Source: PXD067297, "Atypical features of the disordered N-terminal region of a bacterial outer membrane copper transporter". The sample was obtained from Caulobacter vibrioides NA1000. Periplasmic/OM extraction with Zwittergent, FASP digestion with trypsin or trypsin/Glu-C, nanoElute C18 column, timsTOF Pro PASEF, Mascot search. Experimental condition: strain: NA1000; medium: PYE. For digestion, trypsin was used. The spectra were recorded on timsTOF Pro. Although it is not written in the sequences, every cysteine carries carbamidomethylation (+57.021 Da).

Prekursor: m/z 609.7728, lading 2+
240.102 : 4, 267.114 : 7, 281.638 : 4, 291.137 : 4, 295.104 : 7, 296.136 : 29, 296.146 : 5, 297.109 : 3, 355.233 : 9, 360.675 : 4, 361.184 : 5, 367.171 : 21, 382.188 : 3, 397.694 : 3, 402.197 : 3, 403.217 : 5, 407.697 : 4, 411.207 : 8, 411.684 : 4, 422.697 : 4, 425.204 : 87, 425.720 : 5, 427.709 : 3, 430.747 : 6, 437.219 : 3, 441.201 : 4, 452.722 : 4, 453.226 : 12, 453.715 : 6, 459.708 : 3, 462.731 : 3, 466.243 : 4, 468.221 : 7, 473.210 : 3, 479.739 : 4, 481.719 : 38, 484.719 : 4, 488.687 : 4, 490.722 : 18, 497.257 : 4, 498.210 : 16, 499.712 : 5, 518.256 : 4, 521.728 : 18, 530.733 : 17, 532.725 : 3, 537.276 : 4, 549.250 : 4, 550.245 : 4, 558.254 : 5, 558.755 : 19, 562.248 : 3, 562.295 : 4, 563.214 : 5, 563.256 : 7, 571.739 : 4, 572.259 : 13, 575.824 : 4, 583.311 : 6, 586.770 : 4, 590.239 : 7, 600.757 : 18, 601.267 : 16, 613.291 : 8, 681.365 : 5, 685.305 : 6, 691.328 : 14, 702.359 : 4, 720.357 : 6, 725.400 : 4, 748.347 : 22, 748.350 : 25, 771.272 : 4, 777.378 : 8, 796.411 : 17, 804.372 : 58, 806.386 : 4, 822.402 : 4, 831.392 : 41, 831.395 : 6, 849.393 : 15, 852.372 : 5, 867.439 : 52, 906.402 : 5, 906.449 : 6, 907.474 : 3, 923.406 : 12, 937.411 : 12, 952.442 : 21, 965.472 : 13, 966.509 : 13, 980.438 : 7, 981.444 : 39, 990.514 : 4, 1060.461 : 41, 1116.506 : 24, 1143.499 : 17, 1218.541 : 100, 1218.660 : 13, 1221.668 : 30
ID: TGHAMLHTMYG
ID confidence: confident
Could also be: none close
Chemical formula: C52H79N15O15S2
Calculated monoisotopic mass: 1217.5321 Da
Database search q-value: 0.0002
Peptide ends: one end was not made by the enzyme
Residues whose order the peaks leave open: T1-G2, L6-H7
Identified fragments:
b3 296.136
b4 367.171
int(MLH) 382.188
b8++ 425.204
int(HAML) 453.226
b9-H2O++ 481.719
b9++ 490.722
b5 498.210
y9-H2O++ 521.728
y9++ 530.733
y10-H2O++ 550.245
b10-H2O++ 563.256
b10++ 572.259
y5-H2O 590.239
precursor-H2O++ 600.757
a7 720.357
b7 748.350
b8-H2O 831.392
b8 849.393
y7 852.372
y8 923.406
a9 952.442
b9 980.438
y9 1060.461
b10 1143.499